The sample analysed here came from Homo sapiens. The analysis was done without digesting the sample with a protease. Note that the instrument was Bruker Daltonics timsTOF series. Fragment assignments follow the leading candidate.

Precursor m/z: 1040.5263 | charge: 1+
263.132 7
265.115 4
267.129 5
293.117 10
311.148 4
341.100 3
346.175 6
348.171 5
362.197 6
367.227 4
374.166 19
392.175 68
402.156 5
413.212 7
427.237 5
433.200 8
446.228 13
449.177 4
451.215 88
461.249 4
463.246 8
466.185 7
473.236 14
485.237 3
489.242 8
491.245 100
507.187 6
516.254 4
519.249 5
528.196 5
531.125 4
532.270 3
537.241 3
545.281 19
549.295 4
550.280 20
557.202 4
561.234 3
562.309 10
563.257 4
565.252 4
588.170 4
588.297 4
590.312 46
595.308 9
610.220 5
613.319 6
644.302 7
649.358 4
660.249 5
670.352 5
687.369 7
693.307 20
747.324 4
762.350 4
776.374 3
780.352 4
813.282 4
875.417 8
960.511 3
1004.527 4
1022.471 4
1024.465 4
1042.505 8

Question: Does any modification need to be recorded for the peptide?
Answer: No reportable modification.

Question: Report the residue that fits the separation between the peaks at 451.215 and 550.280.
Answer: The distance between the peaks is 99.065, which fits the residue mass of valine (V), 99.068.

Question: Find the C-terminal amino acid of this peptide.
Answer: F (phenylalanine).

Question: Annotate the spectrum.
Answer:
267.129  y2
451.215  y4
550.280  y5
649.358  y6
293.117  b2
392.175  b3
491.245  b4
590.312  b5
687.369  b6
875.417  b8
433.200  y4-H2O
532.270  y5-H2O
473.236  b4-H2O
265.115  a2
463.246  a4
562.309  a5
1022.471  precursor-H2O
263.132  internal YV

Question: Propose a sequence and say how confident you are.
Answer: EYVVVPSTF
Certainty: 99%

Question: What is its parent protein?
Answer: Calpain-1 catalytic subunit (CAPN1, P07384), residues 493 to 501.

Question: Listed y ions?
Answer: y2, y4, y5 and y6.

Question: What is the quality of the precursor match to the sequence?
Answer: The error is -3.4 ppm, given a calculated m/z of 1040.5299.

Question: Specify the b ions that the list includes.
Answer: b2, b3, b4, b5, b6 and b8.